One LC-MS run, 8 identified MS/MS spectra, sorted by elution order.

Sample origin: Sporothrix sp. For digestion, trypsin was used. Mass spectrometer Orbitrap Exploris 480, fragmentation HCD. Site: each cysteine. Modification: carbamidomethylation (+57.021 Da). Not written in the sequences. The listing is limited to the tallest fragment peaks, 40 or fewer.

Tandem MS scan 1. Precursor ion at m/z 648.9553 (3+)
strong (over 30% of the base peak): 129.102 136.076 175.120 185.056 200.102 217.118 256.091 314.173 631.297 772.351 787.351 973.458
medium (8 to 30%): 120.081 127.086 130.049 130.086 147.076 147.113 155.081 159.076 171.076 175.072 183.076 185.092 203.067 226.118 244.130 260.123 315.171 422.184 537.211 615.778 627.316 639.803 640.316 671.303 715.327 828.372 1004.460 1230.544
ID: DSAQNAQEQSVHIDSCR (99%)
Formula: C75H121N27O32S; Backbone bonds with an ion: 9 of 16; Order not fixed by the main ion series: D1-S2, A3-Q4, A6-Q7, E8-Q9, S10-V11, H12-I13, S15-C16
Peak annotations: 175.072 (a2), 175.120 (y1), 185.056 (b2-H2O), 203.067 (b2), 256.091 (b3-H2O), 422.184 (y3), 537.211 (y4), 615.778 (y10++), 671.303 (y11-NH3++), 715.327 (y12++), 772.351 (y13++), 787.351 (y6), 973.458 (y8), 1230.544 (y10)

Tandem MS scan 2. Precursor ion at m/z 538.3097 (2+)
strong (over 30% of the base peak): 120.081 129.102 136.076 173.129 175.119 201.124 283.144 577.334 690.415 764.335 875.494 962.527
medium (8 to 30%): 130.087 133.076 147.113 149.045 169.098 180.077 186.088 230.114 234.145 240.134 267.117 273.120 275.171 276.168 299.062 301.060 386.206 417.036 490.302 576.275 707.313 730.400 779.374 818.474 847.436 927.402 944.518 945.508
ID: ISGQLSTITR (99%)
Formula: C45H82N14O16; Backbone bonds with an ion: 8 of 9; Order not fixed by the main ion series: T7-I8
Peak annotations: 173.129 (a2), 175.119 (y1), 186.088 (GQ internal), 201.124 (b2), 240.134 (b3-H2O), 273.120 (SGQ internal), 276.168 (y2), 386.206 (b4), 490.302 (y4), 577.334 (y5), 690.415 (y6), 818.474 (y7), 875.494 (y8), 944.518 (y9-H2O), 945.508 (y9-NH3), 962.527 (y9)

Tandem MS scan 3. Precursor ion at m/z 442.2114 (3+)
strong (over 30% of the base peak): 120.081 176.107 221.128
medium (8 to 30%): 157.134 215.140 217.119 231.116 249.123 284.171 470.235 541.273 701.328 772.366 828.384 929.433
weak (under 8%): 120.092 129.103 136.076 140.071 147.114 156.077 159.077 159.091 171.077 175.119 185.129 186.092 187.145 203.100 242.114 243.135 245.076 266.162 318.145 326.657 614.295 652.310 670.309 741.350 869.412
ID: FTFTSAEAGEHK (99%)
Formula: C59H85N15O20; Backbone bonds with an ion: 9 of 11; Order not fixed by the main ion series: F1-T2, G9-E10
Peak annotations: 120.081 (imm F), 129.103 (y1-H2O), 147.114 (y1), 159.077 (SA internal), 221.128 (a2), 249.123 (b2), 266.162 (y2-H2O), 284.171 (y2), 326.657 (y6-H2O++), 470.235 (y4), 541.273 (y5), 652.310 (y6-H2O), 670.309 (y6), 741.350 (y7), 828.384 (y8), 929.433 (y9)

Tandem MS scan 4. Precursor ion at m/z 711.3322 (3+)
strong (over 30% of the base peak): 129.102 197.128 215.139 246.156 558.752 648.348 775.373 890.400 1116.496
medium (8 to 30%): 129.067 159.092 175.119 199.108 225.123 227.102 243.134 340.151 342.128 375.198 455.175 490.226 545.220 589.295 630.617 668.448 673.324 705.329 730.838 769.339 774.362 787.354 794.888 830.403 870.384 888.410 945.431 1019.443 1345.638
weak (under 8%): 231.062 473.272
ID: EIDDAKDTKPEDWVDEAR (99%)
Formula: C90H138N24O36; Backbone bonds with an ion: 14 of 17; Order not fixed by the main ion series: E1-I2, T8-K9
Peak annotations: 159.092 (imm W), 175.119 (y1), 199.108 (PE-CO internal), 215.139 (a2), 225.123 (b2-H2O), 227.102 (PE internal), 231.062 (DD internal), 243.134 (b2), 246.156 (y2), 340.151 (b3-H2O), 342.128 (PED internal), 375.198 (y3), 455.175 (b4-H2O), 473.272 (KDTK internal), 490.226 (y4), 558.752 (y9++), 589.295 (y5), 673.324 (y11++), 705.329 (parent-H2O+++), 730.838 (y12++), 769.339 (b7-H2O), 775.373 (y6), 787.354 (b7), 794.888 (y13++), 830.403 (y14++), 870.384 (b8-H2O), 890.400 (y7), 945.431 (y16++), 1019.443 (y8), 1116.496 (y9), 1345.638 (y11)

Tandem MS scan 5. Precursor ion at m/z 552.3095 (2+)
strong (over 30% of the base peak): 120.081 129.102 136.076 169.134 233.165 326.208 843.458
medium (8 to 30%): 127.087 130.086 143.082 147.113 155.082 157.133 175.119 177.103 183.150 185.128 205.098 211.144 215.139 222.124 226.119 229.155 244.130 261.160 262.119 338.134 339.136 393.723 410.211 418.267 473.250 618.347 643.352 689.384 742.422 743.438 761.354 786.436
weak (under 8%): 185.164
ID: FIGPAAELASK (99%)
Formula: C51H82N12O15; Backbone bonds with an ion: 6 of 10; Order not fixed by the main ion series: F1-I2, A6-E7, L8-S10
Peak annotations: 120.081 (imm F), 127.087 (GP-CO internal), 129.102 (y1-H2O), 130.086 (y1-NH3), 143.082 (AA internal), 147.113 (y1), 155.082 (GP internal), 157.133 (LA-CO internal), 185.128 (LA internal), 226.119 (GPA internal), 233.165 (a2), 261.160 (b2), 393.723 (y8++), 418.267 (y4), 618.347 (y6), 689.384 (y7), 786.436 (y8), 843.458 (y9)

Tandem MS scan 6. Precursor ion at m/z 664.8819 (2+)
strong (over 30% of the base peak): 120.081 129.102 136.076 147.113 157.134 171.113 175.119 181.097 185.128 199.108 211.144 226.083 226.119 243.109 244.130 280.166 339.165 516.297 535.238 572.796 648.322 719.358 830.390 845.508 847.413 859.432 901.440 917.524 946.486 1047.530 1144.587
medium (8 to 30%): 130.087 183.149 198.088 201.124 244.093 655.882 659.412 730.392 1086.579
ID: QNLQSVVQIATK (90%)
Formula: C57H101N17O19; Backbone bonds with an ion: 4 of 11; Order not fixed by the main ion series: Q1-N2, L3-Q4, S5-V6, V7-T11
Peak annotations: 129.102 (y1-H2O), 130.087 (y1-NH3), 147.113 (y1), 226.083 (b2-NH3), 243.109 (b2), 339.165 (b3-NH3), 655.882 (parent-H2O++), 659.412 (y6), 845.508 (y8)

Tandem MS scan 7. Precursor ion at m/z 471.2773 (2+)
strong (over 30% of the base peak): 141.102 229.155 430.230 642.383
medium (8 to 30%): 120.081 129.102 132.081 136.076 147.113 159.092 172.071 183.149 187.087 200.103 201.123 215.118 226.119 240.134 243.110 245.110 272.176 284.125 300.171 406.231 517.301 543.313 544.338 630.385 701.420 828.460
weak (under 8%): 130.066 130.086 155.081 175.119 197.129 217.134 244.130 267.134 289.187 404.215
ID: LWVLPGEK (99%)
Formula: C46H72N10O11; Backbone bonds with an ion: 5 of 7; Order not fixed by the main ion series: P5-E7
Peak annotations: 129.102 (y1-H2O), 130.086 (y1-NH3), 147.113 (y1), 159.092 (imm W), 272.176 (a2), 284.125 (PGE internal), 300.171 (b2), 430.230 (y4), 543.313 (y5), 642.383 (y6), 828.460 (y7)

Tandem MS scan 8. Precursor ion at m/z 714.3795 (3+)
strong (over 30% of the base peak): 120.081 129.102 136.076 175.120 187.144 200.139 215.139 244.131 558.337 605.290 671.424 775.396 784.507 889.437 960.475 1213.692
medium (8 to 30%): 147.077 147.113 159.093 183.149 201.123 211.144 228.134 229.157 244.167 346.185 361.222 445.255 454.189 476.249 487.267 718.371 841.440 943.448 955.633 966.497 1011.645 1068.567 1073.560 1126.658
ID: NIKPGQSLTEIANGIEDSVR (99%)
Formula: C90H153N27O33; Backbone bonds with an ion: 10 of 19; Order not fixed by the main ion series: N1-I2, K3-E10, S18-V19
Peak annotations: 175.120 (y1), 200.139 (a2), 228.134 (b2), 361.222 (y3), 476.249 (y4), 605.290 (y5), 718.371 (y6), 775.396 (y7), 889.437 (y8), 943.448 (y9-NH3), 960.475 (y9), 1068.567 (b10), 1073.560 (y10)